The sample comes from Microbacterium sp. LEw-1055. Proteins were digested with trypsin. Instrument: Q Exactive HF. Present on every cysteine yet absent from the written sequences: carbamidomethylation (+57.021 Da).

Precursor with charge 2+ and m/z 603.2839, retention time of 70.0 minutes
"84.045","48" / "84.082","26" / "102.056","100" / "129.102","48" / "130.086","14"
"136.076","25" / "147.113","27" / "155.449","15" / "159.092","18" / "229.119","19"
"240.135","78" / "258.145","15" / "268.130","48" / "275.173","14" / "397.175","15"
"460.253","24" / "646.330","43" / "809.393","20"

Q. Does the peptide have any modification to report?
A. Yes: cyclisation to pyroglutamate on the N-terminus.

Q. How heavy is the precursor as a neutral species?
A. Evaluating 2 × (m/z − 1.00728) gives 1204.553 Da.

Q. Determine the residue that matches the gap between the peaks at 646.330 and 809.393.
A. A residue mass of 163.063, that of tyrosine (Y), matches the observed gap of 163.063.

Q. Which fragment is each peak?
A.
mz,ion
147.11,y1 +K
275.17,y2 +Q
460.25,y4 +NA
646.33,y5 +W
809.39,y6 +Y
268.13,b3 +(pyro)-QGV
397.18,b4 +E
129.10,y1-H2O
130.09,y1-NH3
258.15,y2-NH3
84.05,a1
240.14,a3
229.12,int. VE
84.08,imm. K-NH3
102.06,imm. E
136.08,imm. Y
159.09,imm. W

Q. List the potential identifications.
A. (pyro)-QGVEYWNAQK (99%)

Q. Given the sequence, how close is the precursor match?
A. A theoretical m/z of 603.2829 puts the error at +1.6 ppm.

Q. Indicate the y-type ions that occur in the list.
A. y1, y2, y4, y5 and y6.

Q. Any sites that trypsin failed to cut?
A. No missed sites.

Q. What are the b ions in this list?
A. b3 and b4.